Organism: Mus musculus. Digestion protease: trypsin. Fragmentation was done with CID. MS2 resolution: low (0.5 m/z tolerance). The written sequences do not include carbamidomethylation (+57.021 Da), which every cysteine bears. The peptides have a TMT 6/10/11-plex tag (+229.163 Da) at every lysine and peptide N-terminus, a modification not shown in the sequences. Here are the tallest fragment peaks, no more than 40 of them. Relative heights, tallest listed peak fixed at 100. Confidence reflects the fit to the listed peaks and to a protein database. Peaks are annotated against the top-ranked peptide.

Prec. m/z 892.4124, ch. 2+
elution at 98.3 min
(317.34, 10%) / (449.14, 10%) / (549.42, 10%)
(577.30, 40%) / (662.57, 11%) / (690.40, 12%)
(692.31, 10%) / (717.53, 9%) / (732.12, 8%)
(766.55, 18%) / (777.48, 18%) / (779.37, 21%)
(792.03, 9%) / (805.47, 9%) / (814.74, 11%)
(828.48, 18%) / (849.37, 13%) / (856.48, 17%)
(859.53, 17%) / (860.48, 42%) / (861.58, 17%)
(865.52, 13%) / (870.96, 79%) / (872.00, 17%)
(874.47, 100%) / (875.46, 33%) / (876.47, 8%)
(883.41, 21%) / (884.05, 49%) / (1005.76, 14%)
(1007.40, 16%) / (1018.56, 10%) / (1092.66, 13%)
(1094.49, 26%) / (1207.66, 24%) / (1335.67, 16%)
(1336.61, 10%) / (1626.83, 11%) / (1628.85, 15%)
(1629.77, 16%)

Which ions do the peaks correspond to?
874.47 = b6-H2O+, 577.30 = b3+, 875.46 = b6-H2O+ isotope, 1094.49 = y9+, 1207.66 = y10+, 883.41 = precursor-H2O++, 779.37 = y6+, 777.48 = b5+, 1007.40 = y8+, 1335.67 = b10+, 1092.66 = b8+, 690.40 = b4+, 692.31 = y5+, 549.42 = a3+, 449.14 = y3+, 317.34 = b1+, 1336.61 = y11+

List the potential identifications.
  SMELSDISNENCR [99%]

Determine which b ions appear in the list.
b1, b3, b4, b5, b8 and b10.

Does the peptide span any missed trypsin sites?
None.

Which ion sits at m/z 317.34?
What appears at m/z 317.34 is b1+, namely the first residue (S), charge 1+.

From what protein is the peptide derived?
Transmembrane glycoprotein NMB (Gpnmb, Q99P91), residues 362 to 374.